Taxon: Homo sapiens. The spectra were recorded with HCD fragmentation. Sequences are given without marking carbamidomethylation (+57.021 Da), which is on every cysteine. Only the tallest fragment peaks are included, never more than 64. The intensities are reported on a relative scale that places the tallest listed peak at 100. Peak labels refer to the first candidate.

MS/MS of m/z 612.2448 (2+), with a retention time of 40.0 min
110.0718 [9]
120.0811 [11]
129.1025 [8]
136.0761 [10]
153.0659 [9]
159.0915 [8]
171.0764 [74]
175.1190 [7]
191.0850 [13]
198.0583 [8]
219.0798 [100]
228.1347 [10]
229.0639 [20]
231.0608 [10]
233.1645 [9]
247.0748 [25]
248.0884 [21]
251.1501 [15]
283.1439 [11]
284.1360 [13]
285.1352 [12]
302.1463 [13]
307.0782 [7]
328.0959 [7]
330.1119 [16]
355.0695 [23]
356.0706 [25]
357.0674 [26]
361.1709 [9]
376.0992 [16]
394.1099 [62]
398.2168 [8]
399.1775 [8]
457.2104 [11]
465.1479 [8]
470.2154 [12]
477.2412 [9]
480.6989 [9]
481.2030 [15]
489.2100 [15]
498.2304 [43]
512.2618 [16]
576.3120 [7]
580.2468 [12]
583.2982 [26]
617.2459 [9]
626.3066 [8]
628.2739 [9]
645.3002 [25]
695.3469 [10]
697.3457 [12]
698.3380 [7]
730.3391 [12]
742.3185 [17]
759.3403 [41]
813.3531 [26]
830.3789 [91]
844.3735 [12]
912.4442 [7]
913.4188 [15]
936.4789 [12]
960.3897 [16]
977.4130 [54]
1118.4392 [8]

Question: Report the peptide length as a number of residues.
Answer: Residue count: 10.

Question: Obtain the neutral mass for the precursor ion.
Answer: 1222.475 Da, obtained as 2 × (m/z − 1.00728).

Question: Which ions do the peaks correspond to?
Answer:
y2 248.0884
y3 361.1709
y4 498.2304
y5 645.3002
y6 759.3403
y7 830.3789
y8 977.4130
y8++ 489.2100
b2 247.0748
b3 394.1099
b4 465.1479
y2-NH3 231.0608
y4-NH3 481.2030
y5-NH3 628.2739
y6-NH3 742.3185
y7-NH3 813.3531
y8-CH4SO 913.4188
y8-NH3 960.3897
y8-CH4SO++ 457.2104
y8-NH3++ 480.6989
b2-H2O 229.0639
b3-CH4SO 330.1119
b3-H2O 376.0992
a2 219.0798
precursor-CH4SO++ 580.2468
int(LN) 228.1347
int(HL) 251.1501
int(FH) 285.1352
int(FHL) 398.2168
int(NFH) 399.1775
int(ANFH) 470.2154
int(NFHL) 512.2618
imm(H) 110.0718
imm(F) 120.0811

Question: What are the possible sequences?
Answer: DMM[Oxidation]ANFHLND, probability 0.99

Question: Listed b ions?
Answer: b2, b3 and b4.